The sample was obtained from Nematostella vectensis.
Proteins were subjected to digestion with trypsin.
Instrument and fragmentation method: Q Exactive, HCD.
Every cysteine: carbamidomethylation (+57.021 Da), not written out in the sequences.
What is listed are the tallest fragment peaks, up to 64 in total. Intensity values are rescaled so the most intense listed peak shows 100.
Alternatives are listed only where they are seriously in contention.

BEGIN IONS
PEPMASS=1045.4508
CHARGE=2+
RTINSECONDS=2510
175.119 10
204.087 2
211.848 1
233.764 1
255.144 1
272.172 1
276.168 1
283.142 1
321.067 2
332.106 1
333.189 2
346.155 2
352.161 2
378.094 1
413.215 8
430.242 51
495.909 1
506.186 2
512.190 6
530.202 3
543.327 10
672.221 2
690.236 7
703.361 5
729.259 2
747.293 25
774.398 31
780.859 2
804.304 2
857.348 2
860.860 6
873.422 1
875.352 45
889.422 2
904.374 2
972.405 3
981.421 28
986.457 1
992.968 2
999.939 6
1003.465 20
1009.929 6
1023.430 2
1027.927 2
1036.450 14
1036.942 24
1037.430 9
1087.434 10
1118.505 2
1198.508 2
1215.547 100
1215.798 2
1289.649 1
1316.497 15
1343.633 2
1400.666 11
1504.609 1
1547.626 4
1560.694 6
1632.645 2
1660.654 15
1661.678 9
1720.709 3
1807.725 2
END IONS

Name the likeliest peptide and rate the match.
AGPGSCCGKPN(+0.98)NDACLPGTR [high]

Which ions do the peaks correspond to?
175.119 -> y1 | 255.144 -> a4 | 276.168 -> y2 | 283.142 -> b4 | 321.067 -> CC internal | 333.189 -> y3 | 346.155 -> CGK internal | 352.161 -> b5-18 | 378.094 -> CCG internal | 413.215 -> y4-17 | 430.242 -> y4 | 506.186 -> CCGK internal | 512.190 -> b6-18 | 530.202 -> b6 | 543.327 -> y5 | 672.221 -> b7-18 | 690.236 -> b7 | 703.361 -> y6 | 774.398 -> y7 | 780.859 -> y14^2 | 857.348 -> b9-18 | 860.860 -> y15^2 | 875.352 -> b9 | 889.422 -> y8 | 904.374 -> y16^2 | 972.405 -> b10 | 981.421 -> y18^2 | 1003.465 -> y9 | 1009.929 -> y19^2 | 1036.450 -> parent-18^2 | 1036.942 -> parent-17^2 | 1087.434 -> b11 | 1118.505 -> y10 | 1198.508 -> y11-17 | 1215.547 -> y11 | 1316.497 -> b13 | 1343.633 -> y12 | 1400.666 -> y13 | 1560.694 -> y14 | 1660.654 -> b16 | 1720.709 -> y15

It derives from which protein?
Tetraspanin (NEMVEDRAFT_v1g233752, A7SZI2), residues 161 to 180.